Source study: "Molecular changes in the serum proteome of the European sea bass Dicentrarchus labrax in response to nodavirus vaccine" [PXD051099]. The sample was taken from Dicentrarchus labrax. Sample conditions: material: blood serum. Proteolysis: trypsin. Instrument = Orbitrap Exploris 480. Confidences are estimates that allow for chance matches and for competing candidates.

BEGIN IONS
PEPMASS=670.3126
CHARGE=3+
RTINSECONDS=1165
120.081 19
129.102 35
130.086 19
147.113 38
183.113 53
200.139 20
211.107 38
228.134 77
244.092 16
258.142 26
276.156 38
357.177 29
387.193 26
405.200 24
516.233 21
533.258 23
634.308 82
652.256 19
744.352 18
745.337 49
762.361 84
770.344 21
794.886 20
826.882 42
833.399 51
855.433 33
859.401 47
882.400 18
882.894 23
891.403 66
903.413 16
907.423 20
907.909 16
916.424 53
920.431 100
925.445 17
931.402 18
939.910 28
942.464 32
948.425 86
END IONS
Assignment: LNELRDNSM[+15.9949]SAQTQEEK
Probability: 0.99
Could also be: none
Mods: oxidation on M9 | Elemental formula: C79H133N25O34S | Precursor mass error: -0.4 ppm | Intensity explained: 88% | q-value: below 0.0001 | Species: Dicentrarchus labrax
Fragment matches: 920.431 is y_8, 948.425 is y_16(2+), 762.361 is y_6, 634.308 is y_5, 228.134 is b_2, 891.403 is y_15(2+), 916.424 is y_16-CH4SO(2+), 833.399 is y_7, 745.337 is y_6-NH3, 859.401 is y_15-CH4SO(2+), 826.882 is y_14(2+), 276.156 is y_2, 211.107 is b_2-NH3, 147.113 is y_1, 129.102 is y_1-H2O, 855.433 is b_7, 942.464 is b_8, 357.177 is b_3, 939.910 is y_16-NH3(2+), 258.142 is y_2-H2O, 405.200 is y_3, 533.258 is y_4, 882.894 is y_15-NH3(2+), 516.233 is y_4-NH3, 770.344 is y_13(2+), 794.886 is y_14-CH4SO(2+), 200.139 is a_2, 130.086 is y_1-NH3, 744.352 is y_6-H2O, 882.400 is y_15-H2O(2+), 925.445 is b_8-NH3, 244.092 is internal-NE, 903.413 is y_8-NH3